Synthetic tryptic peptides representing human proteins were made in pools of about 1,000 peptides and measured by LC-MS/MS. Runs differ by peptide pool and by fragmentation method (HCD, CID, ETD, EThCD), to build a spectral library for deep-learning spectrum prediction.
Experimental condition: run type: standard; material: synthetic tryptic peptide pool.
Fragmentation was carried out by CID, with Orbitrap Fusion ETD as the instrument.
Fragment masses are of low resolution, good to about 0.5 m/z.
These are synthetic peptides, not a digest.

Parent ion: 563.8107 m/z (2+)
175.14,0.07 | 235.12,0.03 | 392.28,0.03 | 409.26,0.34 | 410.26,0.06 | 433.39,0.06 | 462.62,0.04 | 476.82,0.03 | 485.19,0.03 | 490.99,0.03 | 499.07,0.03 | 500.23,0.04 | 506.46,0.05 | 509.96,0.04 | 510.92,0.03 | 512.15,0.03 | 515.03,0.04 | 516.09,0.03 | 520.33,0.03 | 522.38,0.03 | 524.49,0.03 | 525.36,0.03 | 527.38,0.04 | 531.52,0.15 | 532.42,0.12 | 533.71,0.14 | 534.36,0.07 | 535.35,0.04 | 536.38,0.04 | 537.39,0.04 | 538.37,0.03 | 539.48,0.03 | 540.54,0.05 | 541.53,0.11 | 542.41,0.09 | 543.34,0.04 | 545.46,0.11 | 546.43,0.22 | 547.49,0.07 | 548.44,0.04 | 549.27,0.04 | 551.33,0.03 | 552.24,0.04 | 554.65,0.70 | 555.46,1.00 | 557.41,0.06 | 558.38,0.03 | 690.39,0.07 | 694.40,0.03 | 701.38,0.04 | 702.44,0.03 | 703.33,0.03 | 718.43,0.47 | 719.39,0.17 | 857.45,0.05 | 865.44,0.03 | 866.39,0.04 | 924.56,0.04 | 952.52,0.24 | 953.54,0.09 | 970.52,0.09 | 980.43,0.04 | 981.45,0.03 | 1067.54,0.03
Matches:
1. RLYVGEPHR (0.99)
Modifications: none; Calculated mass: 1125.6043 Da; Mass error: +2.2 ppm; Order not fixed by the main ion series: V4-E6, P7-H8
Marked peaks:
175.14 → y1
392.28 → y3-NH3
409.26 → y3
410.26 → y3 iso1
433.39 → b3
520.33 → y4-H2O
554.65 → prec-H2O++
690.39 → a6
694.40 → y6
701.38 → b6-NH3
718.43 → b6
719.39 → b6 iso1
857.45 → y7
924.56 → a8
952.52 → b8
970.52 → y8